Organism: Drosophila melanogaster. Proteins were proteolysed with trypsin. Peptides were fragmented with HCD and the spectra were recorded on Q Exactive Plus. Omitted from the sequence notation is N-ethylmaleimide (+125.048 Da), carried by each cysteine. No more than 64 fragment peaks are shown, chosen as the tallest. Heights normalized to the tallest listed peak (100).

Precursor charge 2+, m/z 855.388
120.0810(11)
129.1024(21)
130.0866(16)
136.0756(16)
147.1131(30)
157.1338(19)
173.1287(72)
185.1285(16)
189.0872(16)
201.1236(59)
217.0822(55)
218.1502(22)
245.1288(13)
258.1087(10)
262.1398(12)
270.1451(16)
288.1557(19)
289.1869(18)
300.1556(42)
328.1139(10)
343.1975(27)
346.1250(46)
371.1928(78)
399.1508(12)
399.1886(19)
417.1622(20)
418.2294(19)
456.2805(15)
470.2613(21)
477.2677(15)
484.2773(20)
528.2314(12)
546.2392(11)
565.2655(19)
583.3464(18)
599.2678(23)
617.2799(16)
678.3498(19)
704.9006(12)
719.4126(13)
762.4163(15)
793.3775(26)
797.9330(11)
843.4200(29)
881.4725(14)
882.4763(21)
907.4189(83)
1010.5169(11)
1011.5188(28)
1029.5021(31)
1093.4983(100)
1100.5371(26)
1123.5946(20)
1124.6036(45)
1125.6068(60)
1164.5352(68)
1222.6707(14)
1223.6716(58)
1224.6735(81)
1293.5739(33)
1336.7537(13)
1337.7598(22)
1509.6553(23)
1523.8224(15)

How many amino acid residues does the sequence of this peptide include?
Number of residues: 15.

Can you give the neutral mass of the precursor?
The calculation (m/z − 1.00728) × 2 returns 1708.761 Da.

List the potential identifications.
SLSEEAWNDLM(+15.99)EAAK
Match confidence: 0.99

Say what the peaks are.
y(1)-H2O at 129.1024 | y(1)-NH3 at 130.0866 | y(1) at 147.1131 | a(2) at 173.1287 | internal-SE-CO at 189.0872 | b(2) at 201.1236 | internal-SE at 217.0822 | y(2) at 218.1502 | b(3)-H2O at 270.1451 | b(3) at 288.1557 | y(3) at 289.1869 | internal-SEE-H2O at 328.1139 | internal-SEE at 346.1250 | b(4)-H2O at 399.1886 | internal-SEEA at 417.1622 | y(4) at 418.2294 | b(5)-H2O at 528.2314 | b(5) at 546.2392 | y(5) at 565.2655 | b(6)-H2O at 599.2678 | b(6) at 617.2799 | y(6) at 678.3498 | y(7) at 793.3775 | y(8)-CH4SO at 843.4200 | y(8) at 907.4189 | y(9)-CH4SO at 1029.5021 | y(9) at 1093.4983 | y(10)-CH4SO at 1100.5371 | y(10) at 1164.5352 | y(11) at 1293.5739 | y(13) at 1509.6553

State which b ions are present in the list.
b2, b3, b5 and b6.

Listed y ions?
y1, y2, y3, y4, y5, y6, y7, y8, y9, y10, y11 and y13.

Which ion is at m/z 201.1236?
Identity of m/z 201.1236: b(2) - the first 2 residues (SL), charge 1+.